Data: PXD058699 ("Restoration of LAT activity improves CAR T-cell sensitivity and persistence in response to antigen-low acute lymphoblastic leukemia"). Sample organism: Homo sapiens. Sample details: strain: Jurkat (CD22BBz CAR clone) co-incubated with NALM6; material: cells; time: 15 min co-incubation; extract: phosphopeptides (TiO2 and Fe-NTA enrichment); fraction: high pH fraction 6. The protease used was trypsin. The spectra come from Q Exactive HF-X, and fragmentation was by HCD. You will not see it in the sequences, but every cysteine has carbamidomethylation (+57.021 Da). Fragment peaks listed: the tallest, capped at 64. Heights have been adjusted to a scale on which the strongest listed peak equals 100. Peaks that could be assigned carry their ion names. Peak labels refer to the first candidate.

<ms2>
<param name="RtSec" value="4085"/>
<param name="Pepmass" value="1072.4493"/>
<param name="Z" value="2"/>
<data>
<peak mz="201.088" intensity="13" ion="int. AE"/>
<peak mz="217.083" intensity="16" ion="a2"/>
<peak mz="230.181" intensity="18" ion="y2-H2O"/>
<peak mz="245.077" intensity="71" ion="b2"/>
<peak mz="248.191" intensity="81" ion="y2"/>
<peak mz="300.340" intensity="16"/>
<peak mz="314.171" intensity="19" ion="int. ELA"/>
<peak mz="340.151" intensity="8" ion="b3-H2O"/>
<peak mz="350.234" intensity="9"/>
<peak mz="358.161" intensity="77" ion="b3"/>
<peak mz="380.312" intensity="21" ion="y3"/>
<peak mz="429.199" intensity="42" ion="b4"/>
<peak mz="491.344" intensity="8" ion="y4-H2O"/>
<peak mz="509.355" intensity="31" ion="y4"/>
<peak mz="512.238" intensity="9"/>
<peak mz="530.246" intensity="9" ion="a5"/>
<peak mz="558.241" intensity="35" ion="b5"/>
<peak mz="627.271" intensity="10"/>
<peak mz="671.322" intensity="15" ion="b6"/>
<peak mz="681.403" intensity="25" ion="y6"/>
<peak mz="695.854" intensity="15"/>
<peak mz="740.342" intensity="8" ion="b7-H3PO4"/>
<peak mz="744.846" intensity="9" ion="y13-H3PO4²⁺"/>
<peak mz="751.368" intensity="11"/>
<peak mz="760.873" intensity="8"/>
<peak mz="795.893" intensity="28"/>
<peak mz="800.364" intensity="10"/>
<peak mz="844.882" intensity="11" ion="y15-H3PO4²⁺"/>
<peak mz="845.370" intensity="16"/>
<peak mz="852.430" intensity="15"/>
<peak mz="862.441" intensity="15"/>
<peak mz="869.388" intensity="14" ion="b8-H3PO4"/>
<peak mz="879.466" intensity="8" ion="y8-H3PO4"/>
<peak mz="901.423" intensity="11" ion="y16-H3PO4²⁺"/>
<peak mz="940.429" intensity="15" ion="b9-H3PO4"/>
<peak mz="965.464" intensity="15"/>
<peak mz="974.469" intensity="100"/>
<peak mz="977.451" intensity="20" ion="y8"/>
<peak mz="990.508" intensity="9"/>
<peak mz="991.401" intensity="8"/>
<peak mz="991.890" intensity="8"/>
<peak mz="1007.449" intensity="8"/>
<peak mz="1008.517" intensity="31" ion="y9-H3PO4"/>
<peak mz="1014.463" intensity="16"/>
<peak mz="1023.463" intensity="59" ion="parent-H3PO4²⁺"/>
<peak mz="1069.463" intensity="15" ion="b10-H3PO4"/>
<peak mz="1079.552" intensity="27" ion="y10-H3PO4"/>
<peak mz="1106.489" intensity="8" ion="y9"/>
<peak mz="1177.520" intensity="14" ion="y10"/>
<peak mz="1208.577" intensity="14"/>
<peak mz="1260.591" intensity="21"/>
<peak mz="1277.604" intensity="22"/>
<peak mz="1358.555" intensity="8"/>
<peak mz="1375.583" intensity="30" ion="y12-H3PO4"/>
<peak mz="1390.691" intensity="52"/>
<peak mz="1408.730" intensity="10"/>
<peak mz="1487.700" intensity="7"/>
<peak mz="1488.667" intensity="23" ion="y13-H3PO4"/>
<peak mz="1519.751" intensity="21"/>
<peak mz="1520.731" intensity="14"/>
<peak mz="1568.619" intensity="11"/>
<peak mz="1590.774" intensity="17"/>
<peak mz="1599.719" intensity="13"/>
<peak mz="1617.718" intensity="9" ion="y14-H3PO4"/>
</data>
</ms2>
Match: DELAELS[+79.9663]EAES[+79.9663]EGDEK[+4.0251]PK[+4.0251]
Confidence: 0.99
Modified residues: phosphorylation on S7, phosphorylation on S11, a SILAC label on K16 and a SILAC label on K18 | Chemical formula: C81H124[2H]8N20O43P2 | Precursor mass error: +4.9 ppm | Backbone bonds with an ion: 12 of 17 | Protein: Chromodomain-helicase-DNA-binding protein 9 (CHD9, Q3L8U1) | Position in protein: 1462-1479 | Organism: Homo sapiens | Measured neutral mass: 2142.884 Da